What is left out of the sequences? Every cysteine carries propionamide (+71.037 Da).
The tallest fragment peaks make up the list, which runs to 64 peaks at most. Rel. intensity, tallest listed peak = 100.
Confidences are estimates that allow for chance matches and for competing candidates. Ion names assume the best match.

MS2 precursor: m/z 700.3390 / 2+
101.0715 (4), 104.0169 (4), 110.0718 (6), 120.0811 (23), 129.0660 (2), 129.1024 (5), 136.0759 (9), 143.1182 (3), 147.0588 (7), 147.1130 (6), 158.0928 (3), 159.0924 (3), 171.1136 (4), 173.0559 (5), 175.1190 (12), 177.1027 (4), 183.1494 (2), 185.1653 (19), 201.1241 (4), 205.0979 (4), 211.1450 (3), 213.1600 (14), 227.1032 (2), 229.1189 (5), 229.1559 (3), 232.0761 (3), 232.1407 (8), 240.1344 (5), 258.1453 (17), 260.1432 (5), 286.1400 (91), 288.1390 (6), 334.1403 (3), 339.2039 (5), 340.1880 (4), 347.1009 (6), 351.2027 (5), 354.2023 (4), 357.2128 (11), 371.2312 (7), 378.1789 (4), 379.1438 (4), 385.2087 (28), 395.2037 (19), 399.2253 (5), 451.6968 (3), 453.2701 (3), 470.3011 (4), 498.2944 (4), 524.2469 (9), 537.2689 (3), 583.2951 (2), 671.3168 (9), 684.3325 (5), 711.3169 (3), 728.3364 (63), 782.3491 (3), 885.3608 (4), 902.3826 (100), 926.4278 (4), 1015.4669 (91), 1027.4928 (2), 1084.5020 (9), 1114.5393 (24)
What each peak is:
| m/z | ion |
|---|---|
| 120.0811 | F immonium |
| 136.0759 | Y immonium |
| 158.0928 | y1-NH3 |
| 173.0559 | b2 |
| 175.1190 | y1 |
| 177.1027 | internal-GF-CO |
| 185.1653 | internal-IV-CO |
| 201.1241 | internal-DI-CO |
| 205.0979 | internal-GF |
| 213.1600 | internal-IV |
| 229.1189 | internal-DI |
| 232.0761 | internal-CG |
| 232.1407 | y2 |
| 258.1453 | a3 |
| 260.1432 | internal-LC-CO |
| 286.1400 | b3 |
| 288.1390 | internal-LC |
| 334.1403 | internal-GFE |
| 357.2128 | a4 |
| 378.1789 | y3-NH3 |
| 379.1438 | internal-CGF |
| 385.2087 | b4 |
| 395.2037 | y3 |
| 451.6968 | y7^2 |
| 470.3011 | a5 |
| 498.2944 | b5 |
| 524.2469 | y4 |
| 671.3168 | y5 |
| 711.3169 | y6-NH3 |
| 728.3364 | y6 |
| 885.3608 | y7-NH3 |
| 902.3826 | y7 |
| 1015.4669 | y8 |
| 1114.5393 | y9 |
Putative peptide: GDIVLCGFEYGR
ID confidence: near certain, 99%
Monoisotopic mass: 1398.6602 Da
Bond coverage: 10 of 11
Residues the ladder does not order: G1-D2

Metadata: The sample was digested using trypsin. Instrument for these spectra: Q Exactive.